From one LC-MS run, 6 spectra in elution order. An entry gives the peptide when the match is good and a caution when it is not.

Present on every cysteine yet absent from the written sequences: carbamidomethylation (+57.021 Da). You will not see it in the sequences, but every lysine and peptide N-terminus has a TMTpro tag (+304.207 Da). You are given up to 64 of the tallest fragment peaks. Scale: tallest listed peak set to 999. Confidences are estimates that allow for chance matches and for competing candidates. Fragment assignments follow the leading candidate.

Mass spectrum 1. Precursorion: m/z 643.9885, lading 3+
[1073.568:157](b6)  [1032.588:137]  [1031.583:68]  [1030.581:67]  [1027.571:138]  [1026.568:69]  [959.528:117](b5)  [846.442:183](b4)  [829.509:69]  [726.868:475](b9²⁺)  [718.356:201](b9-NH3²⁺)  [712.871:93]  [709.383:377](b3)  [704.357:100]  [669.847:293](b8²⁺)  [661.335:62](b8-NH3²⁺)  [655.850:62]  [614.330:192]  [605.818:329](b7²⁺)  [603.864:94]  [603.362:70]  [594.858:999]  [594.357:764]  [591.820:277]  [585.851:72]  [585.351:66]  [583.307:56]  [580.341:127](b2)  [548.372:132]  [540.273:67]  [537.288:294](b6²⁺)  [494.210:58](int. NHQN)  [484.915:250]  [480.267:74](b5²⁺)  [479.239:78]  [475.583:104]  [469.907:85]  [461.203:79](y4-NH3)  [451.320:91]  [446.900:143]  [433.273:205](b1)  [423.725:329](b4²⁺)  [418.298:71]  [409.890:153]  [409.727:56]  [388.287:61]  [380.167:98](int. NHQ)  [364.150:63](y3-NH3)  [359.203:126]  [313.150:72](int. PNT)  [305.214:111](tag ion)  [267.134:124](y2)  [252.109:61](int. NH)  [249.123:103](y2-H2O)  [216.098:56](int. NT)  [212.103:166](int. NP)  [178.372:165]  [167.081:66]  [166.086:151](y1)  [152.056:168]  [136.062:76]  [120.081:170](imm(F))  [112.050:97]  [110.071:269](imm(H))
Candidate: QFEHLNHQNPNTF, confident
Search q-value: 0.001 | Protein match: Nucleobindin-2 (Nucb2, P81117) | Species: Mus musculus

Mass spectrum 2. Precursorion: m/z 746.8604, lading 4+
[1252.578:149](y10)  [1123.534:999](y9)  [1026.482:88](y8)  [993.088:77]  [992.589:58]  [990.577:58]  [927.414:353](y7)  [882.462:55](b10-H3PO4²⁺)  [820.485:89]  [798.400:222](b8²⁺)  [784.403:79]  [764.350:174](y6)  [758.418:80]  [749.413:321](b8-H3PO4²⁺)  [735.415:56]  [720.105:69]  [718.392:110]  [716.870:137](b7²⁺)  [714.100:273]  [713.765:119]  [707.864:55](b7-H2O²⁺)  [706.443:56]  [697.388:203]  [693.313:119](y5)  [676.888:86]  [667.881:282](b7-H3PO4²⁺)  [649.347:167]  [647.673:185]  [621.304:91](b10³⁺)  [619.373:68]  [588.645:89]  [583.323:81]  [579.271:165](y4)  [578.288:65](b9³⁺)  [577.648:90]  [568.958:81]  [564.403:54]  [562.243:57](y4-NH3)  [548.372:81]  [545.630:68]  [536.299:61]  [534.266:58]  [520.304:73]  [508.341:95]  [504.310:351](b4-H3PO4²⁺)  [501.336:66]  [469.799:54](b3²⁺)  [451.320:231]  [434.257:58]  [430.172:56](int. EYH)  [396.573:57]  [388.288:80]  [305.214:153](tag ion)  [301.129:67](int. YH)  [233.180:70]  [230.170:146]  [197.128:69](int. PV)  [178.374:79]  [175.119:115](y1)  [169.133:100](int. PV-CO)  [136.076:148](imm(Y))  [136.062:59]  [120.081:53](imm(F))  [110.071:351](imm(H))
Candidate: NSKS[Phospho]PTEYHEPVYANPFCR, fairly confident
Protein match: Palmdelphin (Palmd, Q9JHU2) | Species: Mus musculus

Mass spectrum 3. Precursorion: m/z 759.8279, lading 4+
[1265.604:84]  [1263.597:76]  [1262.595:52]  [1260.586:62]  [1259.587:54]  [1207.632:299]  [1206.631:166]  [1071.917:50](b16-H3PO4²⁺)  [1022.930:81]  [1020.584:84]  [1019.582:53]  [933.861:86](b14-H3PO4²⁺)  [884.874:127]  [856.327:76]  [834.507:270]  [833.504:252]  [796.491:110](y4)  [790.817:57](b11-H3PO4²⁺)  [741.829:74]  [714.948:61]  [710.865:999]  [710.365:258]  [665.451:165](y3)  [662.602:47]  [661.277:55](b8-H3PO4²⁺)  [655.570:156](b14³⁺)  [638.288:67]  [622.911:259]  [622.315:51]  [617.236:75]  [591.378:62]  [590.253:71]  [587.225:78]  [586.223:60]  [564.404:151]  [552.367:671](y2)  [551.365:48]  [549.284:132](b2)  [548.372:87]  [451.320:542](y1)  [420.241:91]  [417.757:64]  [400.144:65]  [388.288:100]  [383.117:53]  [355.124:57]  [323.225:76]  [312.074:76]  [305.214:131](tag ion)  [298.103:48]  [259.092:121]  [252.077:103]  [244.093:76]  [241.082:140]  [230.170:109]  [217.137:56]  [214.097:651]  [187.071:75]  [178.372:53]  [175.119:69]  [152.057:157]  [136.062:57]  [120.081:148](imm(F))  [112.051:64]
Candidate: EDDRS[Phospho]QHS[Phospho]SGN[Deamidated]GNDFEMITK, leaning

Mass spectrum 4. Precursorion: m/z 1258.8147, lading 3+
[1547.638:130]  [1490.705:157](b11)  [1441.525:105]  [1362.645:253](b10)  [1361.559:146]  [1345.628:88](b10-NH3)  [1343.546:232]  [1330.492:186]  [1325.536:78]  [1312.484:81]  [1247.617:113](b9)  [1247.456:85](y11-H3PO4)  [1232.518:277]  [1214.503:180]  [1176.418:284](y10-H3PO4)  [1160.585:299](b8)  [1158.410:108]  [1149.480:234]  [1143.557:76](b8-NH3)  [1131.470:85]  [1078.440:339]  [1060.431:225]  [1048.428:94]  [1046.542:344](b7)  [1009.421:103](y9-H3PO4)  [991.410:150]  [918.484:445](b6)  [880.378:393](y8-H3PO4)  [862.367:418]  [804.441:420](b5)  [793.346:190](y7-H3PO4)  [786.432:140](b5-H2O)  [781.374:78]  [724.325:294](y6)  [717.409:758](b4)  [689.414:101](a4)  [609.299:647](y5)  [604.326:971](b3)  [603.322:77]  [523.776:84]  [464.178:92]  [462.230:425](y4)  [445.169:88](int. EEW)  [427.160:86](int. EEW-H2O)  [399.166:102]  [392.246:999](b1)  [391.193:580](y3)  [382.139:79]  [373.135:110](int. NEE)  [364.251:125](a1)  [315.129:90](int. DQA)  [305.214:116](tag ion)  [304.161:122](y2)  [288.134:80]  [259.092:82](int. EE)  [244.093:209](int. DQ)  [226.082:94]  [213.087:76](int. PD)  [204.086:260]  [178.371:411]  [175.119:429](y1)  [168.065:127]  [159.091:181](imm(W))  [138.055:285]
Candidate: SPDLSNQNSDQANEEWET[Phospho]AS[Phospho]ESS[Phospho]DFASER, fairly confident
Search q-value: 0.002 | Protein match: Protein PRRC2A (Prrc2a, Q7TSC1) | Species: Mus musculus

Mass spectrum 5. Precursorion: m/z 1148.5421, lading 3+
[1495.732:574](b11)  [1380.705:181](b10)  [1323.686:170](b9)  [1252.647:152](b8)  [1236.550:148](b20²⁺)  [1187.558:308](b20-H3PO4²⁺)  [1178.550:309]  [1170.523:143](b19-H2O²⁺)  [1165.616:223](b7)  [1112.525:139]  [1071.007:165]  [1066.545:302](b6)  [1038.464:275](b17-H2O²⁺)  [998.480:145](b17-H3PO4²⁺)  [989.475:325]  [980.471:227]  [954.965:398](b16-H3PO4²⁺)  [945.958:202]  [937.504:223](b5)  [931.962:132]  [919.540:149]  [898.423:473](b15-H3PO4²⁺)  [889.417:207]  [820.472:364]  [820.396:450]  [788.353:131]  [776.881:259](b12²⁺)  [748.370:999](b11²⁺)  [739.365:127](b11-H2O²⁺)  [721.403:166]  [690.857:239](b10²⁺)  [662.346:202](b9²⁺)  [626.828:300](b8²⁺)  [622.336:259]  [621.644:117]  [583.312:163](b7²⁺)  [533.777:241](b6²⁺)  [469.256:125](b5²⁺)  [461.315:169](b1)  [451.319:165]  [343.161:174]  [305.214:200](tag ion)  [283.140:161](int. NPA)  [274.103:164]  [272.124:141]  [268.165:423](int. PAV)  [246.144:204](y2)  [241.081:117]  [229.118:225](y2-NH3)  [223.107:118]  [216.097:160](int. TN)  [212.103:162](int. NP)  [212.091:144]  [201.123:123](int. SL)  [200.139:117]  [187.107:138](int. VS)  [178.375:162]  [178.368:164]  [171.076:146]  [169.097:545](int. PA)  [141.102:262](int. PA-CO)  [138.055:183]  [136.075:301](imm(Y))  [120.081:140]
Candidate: RSPYEEVSAGN[Deamidated]GS[Phospho]SSLSYTNPAVVTTSANL, leaning

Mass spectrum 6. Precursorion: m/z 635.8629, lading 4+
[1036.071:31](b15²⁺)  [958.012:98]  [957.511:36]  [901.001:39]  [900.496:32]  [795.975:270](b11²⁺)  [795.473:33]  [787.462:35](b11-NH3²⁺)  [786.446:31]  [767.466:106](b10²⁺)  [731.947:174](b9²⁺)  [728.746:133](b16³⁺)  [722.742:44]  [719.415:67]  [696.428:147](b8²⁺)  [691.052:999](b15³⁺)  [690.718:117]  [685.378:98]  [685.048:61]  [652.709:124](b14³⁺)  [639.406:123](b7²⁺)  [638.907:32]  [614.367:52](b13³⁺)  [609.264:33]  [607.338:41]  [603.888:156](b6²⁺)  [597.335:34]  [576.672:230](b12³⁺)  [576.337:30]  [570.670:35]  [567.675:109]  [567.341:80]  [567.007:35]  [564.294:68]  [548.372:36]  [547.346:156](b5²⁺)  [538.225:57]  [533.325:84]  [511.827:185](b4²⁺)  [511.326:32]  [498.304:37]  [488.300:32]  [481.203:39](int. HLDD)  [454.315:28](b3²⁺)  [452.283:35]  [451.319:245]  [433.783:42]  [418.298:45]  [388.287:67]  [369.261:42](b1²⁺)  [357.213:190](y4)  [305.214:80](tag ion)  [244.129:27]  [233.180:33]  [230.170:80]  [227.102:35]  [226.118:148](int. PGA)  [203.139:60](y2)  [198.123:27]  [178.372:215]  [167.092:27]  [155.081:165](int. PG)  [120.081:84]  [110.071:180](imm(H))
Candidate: KVADALANAAGHLDDLPGAL, confident
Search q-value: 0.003

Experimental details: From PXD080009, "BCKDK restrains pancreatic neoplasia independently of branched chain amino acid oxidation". The biological material was derived from Mus musculus. The sample: material: pancreas tissue; extract: phosphopeptide enrichment (Fe-NTA). The proteins underwent trypsin digestion. Instrument = Orbitrap Fusion Lumos; fragmentation = HCD.